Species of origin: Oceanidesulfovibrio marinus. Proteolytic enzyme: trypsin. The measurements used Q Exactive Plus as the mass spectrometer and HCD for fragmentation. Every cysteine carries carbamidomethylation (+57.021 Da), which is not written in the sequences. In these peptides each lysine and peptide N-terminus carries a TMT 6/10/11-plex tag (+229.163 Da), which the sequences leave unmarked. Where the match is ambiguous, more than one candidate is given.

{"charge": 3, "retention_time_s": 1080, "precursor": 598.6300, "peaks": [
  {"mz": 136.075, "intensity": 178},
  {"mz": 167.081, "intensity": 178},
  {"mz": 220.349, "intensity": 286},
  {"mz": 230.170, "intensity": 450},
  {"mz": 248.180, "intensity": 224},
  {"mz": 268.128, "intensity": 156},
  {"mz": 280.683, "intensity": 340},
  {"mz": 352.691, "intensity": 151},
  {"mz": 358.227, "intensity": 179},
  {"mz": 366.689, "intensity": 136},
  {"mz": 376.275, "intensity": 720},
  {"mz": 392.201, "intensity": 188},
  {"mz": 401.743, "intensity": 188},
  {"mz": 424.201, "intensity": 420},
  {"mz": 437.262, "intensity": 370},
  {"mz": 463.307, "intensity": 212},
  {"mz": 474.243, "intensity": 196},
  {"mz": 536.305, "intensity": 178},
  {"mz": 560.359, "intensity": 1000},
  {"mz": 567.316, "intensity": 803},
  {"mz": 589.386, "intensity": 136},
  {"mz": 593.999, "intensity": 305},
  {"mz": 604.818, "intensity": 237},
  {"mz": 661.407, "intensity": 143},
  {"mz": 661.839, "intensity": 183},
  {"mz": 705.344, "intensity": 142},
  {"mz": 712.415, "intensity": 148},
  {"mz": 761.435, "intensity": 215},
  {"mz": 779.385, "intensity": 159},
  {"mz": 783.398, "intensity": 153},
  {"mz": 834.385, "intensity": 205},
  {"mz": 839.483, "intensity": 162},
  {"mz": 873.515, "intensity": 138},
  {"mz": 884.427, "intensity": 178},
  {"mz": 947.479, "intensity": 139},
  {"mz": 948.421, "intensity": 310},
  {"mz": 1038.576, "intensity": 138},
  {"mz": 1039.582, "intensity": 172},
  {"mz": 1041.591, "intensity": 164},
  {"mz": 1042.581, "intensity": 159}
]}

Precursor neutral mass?
That works out to 1792.868 Da: (m/z − 1.00728) × 3.

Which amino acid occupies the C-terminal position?
Lysine (K)

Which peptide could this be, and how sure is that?
FM(ox)AHDPANECK, probability 99%

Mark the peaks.
230.170 intact tag, 366.689 b4^2+, 376.275 y1, 424.201 b5^2+, 474.243 y6^2+, 536.305 y2, 567.316 a3, 779.385 y4, 783.398 b5-64, 947.479 y6
Probably co-isolated: M(ox)NVDENPSTPSK, charge 3, m/z 598.31; its peaks: 463.307 y2, 560.359 y3, 661.407 y4, 705.344 b4, 834.385 b5, 948.421 b6